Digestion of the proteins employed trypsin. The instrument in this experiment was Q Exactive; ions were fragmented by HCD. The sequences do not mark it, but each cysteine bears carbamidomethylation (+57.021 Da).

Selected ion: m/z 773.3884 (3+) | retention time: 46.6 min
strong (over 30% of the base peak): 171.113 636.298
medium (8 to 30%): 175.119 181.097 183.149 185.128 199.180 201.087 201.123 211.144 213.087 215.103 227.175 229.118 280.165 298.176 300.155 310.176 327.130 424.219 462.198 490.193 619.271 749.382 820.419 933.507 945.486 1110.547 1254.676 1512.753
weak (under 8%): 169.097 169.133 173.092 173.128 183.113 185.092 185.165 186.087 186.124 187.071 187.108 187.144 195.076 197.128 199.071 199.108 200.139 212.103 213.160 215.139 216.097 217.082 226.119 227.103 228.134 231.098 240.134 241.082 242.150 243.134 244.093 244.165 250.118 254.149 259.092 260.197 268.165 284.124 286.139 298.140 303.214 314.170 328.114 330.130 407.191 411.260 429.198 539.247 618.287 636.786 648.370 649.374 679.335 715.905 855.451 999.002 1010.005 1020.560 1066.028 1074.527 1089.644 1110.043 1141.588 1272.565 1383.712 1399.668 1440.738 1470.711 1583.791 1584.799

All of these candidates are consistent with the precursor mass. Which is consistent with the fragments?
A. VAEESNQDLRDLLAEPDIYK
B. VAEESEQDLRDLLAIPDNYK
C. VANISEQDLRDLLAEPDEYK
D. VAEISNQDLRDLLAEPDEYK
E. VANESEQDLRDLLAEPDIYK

Candidate B, VAEESEQDLRDLLAIPDNYK. Matched b and y ions per candidate: 8 for A, 17 for B, 4 for C, 6 for D and 4 for E.

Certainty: near certain
Peaks accounted for: 171.11 b2, 300.16 b3, 310.18 y2, 327.13 int(PDN), 330.13 int(AEE), 407.19 y3-NH3, 424.22 y3, 429.20 b4, 490.19 int(PDNY), 539.25 y4, 618.29 y5-H2O, 619.27 y5-NH3, 636.30 y5, 636.79 b11 2+, 715.91 y12 2+, 749.38 y6, 820.42 y7, 933.51 y8, 945.49 y16 2+, 1010.01 y17 2+, 1074.53 y18 2+, 1110.04 y19 2+, 1110.55 y19 2+ iso1, 1272.57 b11